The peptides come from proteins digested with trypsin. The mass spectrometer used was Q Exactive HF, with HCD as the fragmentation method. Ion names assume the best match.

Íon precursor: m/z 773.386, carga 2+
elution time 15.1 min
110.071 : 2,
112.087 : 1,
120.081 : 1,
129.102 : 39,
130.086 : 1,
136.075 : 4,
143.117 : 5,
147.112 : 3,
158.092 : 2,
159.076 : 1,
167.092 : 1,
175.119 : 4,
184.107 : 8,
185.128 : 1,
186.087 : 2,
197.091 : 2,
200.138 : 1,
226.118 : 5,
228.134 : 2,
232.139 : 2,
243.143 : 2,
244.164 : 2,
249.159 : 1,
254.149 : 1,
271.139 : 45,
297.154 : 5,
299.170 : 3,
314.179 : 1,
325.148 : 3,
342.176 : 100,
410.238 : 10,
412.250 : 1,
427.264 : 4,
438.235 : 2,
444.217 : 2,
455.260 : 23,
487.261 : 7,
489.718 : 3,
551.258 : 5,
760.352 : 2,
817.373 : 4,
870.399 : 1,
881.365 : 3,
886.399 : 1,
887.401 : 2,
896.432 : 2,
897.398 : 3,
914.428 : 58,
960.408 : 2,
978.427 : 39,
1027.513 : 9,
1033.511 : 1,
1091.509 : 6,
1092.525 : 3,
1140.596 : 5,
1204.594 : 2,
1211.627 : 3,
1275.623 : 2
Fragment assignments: 175.119: y1, 232.139: y2, 551.258: y5, 978.427: y10, 489.718: y10++, 1091.509: y11, 1204.594: y12, 1275.623: y13, 271.139: b2, 342.176: b3, 455.260: b4, 158.092: y1-NH3, 487.261: y5-CH4SO, 760.352: y8-CH4SO, 817.373: y9-CH4SO, 914.428: y10-CH4SO, 960.408: y10-H2O, 1027.513: y11-CH4SO, 1140.596: y12-CH4SO, 1211.627: y13-CH4SO, 325.148: b3-NH3, 438.235: b4-NH3, 129.102: a1, 243.143: a2, 314.179: a3, 427.264: a4, 159.076: internal GT, 185.128: internal AL, 186.087: internal NA, 299.170: internal NAL, 112.087: immonium R-NH3
Matches: {"[Carbamidomethyl]-VNALLPGGTDTAM[Oxidation]GR": 0.70}
Observed mass: 1544.757 Da